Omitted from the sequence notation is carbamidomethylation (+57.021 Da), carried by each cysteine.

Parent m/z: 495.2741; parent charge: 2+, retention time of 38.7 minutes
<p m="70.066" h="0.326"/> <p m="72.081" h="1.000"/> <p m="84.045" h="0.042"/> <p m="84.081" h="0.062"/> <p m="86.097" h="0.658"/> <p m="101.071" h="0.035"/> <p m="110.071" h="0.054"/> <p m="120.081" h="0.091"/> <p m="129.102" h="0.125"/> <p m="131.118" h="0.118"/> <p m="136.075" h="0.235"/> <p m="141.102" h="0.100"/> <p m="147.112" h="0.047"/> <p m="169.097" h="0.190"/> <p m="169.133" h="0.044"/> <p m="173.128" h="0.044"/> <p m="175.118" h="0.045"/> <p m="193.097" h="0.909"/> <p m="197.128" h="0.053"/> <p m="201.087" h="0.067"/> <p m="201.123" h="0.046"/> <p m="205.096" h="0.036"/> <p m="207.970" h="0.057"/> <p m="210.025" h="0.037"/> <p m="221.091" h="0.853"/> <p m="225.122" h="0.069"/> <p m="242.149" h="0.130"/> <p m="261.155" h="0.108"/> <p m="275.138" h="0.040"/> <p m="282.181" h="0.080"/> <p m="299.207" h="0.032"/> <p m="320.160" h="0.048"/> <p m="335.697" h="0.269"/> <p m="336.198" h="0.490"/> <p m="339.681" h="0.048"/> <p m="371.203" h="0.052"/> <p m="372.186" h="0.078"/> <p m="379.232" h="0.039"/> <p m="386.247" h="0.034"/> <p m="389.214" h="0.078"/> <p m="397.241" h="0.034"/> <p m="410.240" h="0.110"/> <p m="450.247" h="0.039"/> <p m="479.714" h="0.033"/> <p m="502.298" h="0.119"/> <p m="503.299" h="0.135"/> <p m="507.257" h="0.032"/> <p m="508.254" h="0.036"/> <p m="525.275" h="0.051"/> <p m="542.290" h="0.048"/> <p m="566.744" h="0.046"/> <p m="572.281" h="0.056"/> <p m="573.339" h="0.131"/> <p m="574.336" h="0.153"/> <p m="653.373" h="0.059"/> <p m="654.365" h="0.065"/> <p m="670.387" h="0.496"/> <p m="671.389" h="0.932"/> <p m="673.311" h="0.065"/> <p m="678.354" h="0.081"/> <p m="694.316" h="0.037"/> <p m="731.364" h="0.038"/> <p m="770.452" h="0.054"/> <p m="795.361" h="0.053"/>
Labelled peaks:
- 147.11: y1
- 261.16: y2
- 389.21: y3
- 502.30: y4
- 573.34: y5
- 670.39: y6
- 335.70: y6 2+
- 221.09: b2
- 320.16: b3
- 129.10: y1-H2O
- 371.20: y3-H2O
- 372.19: y3-NH3
- 193.10: a2
- 141.10: int. PA-CO
- 169.10: int. PA
- 169.13: int. VP-CO
- 197.13: int. VP
- 242.15: int. LQ
- 282.18: int. PAL
- 410.24: int. PALQ
- 70.07: imm(P)
- 72.08: imm(V)
- 84.05: imm(Q-NH3)
- 84.08: imm(K-NH3)
- 86.10: imm(L/I)
- 101.07: imm(Q)
- 136.08: imm(Y)
Candidate sequences:
1. GYVPALQNK: 0.99
PTMs: none | Elemental formula: C45H72N12O13 | Matched intensity: 65% | Cleavages seen: 7 of 8 | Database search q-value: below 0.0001 | Observed mass: 988.534 Da | Order taken from the database: G1-Y2

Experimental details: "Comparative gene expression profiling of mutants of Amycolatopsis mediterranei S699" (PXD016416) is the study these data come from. Sampled organism(s): Amycolatopsis mediterranei S699. Recorded for this sample: material: cells. The digest was prepared with trypsin. The data come from Q Exactive.